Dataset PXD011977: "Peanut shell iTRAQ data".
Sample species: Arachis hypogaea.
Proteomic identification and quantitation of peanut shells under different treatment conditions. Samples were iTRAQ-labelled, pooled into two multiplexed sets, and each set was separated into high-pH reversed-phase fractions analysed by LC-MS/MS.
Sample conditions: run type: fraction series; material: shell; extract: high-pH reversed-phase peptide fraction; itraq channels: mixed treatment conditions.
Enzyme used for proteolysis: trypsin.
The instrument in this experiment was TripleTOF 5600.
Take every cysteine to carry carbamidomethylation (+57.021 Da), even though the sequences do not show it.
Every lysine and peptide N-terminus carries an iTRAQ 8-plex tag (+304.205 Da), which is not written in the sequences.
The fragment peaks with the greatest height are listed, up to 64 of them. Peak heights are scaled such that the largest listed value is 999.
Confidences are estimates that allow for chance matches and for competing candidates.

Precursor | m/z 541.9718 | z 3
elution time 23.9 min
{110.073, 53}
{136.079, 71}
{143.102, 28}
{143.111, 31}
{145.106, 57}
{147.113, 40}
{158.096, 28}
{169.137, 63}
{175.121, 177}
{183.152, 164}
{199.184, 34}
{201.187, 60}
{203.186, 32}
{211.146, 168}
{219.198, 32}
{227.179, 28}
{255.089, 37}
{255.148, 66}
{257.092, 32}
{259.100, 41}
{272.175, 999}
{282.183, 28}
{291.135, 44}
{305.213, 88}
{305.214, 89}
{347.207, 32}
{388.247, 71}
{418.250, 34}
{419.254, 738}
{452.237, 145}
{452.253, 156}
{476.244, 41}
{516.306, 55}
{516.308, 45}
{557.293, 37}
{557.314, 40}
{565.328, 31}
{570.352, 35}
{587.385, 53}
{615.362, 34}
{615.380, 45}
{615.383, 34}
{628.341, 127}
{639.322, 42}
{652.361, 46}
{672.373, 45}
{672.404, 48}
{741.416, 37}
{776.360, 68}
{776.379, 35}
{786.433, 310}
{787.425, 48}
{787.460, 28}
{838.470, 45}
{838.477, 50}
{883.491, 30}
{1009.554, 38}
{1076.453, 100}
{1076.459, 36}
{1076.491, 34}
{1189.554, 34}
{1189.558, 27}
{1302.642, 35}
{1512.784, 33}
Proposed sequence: NPVGNPLAGIDPR
Reliability: 0.99
Not ruled out: none
Modifications: only the fixed ones; Mass error: -6.9 ppm; Intensity explained: 57%; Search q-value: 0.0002; Neutral mass: 1622.894 Da; Order not fixed by the main ion series: G9-D11
Ions assigned: y2+ = 272.175, b1+ = 419.254, b5+ = 786.433, y1+ = 175.121, int(PL) = 211.146, y6+ = 628.341, intact tag = 305.213, y2-NH3+ = 255.148, a3+ = 587.385, y8+ = 838.477, b4+ = 672.404, b2+ = 516.308, b3+ = 615.380, y5+ = 557.314, y10+ = 1009.554, y7+ = 741.416, b6+ = 883.491, int(PLA) = 282.183